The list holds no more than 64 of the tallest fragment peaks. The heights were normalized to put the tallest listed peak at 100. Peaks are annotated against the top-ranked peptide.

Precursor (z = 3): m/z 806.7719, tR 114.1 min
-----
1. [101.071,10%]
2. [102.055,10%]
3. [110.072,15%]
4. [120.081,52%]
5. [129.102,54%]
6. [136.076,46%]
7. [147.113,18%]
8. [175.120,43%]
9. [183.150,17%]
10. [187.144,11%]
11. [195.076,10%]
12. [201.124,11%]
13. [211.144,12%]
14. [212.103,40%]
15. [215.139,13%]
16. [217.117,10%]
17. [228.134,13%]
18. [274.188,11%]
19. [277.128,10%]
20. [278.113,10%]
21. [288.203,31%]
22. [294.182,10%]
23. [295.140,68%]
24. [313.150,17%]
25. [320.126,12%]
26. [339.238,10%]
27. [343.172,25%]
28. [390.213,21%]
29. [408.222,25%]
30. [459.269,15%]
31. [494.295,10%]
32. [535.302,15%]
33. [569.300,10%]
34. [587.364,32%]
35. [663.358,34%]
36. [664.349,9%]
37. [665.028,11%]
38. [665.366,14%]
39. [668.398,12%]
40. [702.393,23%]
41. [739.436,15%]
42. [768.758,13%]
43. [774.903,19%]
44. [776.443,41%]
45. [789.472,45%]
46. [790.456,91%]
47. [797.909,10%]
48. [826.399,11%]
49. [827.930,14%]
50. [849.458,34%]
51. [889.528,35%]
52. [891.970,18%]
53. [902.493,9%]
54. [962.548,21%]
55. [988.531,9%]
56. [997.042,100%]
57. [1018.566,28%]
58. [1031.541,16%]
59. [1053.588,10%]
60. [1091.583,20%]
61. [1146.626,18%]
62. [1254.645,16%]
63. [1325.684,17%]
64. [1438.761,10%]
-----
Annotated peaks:
mz,ion
175.120,y1 +R
274.188,y2 +V
459.269,y4 +GQ
587.364,y5 +K
294.182,y5^2
702.393,y6 +D
849.458,y7 +F
962.548,y8 +I
1091.583,y9 +E
1254.645,y10 +Y
1325.684,y11 +A
663.358,y11^2
1438.761,y12 +L
827.930,y14^2 +SE
891.970,y15^2 +K
997.042,y17^2 +PL
1053.588,y18^2 +I
768.758,y20^3 +PT
212.103,b2 +NP
313.150,b3 +T
988.531,y17-NH3^2
195.076,b2-NH3
295.140,b3-H2O
408.222,b4-H2O
183.150,int(IP-CO)
187.144,int(TI-CO)
211.144,int(IP)
215.139,int(TI)
228.134,int(QV)
339.238,int(PLK)
668.398,int(PLKSEL)
101.071,Imm-Q
102.055,Imm-E
120.081,Imm-F
136.076,Imm-Y
Interpretation: NPTIPLKSELAYEIFDKGQVR
ID confidence: 99%
PTMs: none; Formula: C110H176N28O33; Monoisotopic mass: 2417.2955 Da; Precursor mass error: -0.7 ppm; Bond coverage: 17 of 20; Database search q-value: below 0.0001; Taxon: Mus musculus; Measured neutral mass: 2417.294 Da

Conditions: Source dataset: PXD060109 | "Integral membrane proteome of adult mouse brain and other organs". The material is from Mus musculus. Conditions of this sample: genotype: wild type; material: skeletal muscle; extract: integral membrane fraction (carbonate-extracted); time: adult. The enzyme used for digestion was trypsin.